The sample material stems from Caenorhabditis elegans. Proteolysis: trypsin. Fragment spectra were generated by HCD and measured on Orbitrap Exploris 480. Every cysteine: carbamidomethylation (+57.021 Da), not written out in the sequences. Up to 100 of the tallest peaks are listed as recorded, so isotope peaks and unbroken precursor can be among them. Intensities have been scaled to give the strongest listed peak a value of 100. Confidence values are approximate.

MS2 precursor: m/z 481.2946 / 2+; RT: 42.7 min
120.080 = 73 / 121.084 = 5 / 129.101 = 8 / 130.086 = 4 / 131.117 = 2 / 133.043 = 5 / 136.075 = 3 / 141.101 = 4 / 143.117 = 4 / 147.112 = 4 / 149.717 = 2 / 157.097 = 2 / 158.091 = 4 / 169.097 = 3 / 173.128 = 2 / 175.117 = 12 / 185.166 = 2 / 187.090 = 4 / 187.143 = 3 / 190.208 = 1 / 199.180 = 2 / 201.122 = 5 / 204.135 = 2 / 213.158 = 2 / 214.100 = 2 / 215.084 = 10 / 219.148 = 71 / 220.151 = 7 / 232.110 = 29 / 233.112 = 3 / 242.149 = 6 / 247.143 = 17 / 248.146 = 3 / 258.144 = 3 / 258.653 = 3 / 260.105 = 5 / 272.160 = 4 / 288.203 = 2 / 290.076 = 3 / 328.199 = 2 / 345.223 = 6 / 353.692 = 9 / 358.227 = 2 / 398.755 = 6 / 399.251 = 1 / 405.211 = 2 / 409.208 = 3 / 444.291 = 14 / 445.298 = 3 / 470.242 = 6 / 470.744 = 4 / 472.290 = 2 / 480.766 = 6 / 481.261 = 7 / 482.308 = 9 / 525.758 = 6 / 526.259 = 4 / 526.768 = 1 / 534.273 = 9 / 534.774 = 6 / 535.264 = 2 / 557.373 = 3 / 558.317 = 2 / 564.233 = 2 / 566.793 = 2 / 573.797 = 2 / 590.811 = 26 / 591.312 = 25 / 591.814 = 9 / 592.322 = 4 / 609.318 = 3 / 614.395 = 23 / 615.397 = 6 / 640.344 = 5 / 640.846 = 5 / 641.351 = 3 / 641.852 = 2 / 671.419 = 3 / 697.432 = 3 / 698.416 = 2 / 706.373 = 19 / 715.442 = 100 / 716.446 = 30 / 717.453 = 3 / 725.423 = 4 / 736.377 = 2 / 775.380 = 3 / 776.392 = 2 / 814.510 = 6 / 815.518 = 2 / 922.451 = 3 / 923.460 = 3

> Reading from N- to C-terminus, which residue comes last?
Arginine, written R.

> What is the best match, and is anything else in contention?
1) FVTGIVGLR (99%)

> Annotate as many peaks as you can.
mz,ion
120.080,imm F
121.084,imm F M+1
129.101,internal VG-CO
157.097,internal VG
158.091,y1-NH3
173.128,internal VT-CO
175.117,y1
185.166,internal IV-CO
201.122,internal VT
213.158,internal IV
219.148,a2
220.151,a2 M+1
247.143,b2
248.146,b2 M+1
258.144,internal VTG
272.160,internal TGI
288.203,y2
328.199,y3-NH3
345.223,y3
358.227,y7++
398.755,y8-H2O++
405.211,b4
444.291,y4
445.298,y4 M+1
472.290,prec-H2O++
557.373,y5
614.395,y6
615.397,y6 M+1
697.432,y7-H2O
698.416,y7-NH3
715.442,y7
716.446,y7 M+1
717.453,y7 M+2
814.510,y8
815.518,y8 M+1

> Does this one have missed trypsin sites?
Zero missed sites.

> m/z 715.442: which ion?
The ion y7 accounts for m/z 715.442: the last 7 residues (TGIVGLR), charge 1+.

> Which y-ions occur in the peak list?
y1, y2, y3, y4, y5, y6, y7 and y8.

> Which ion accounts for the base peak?
Ion y7 is the peak at m/z 715.442: the last 7 residues (TGIVGLR), charge 1+.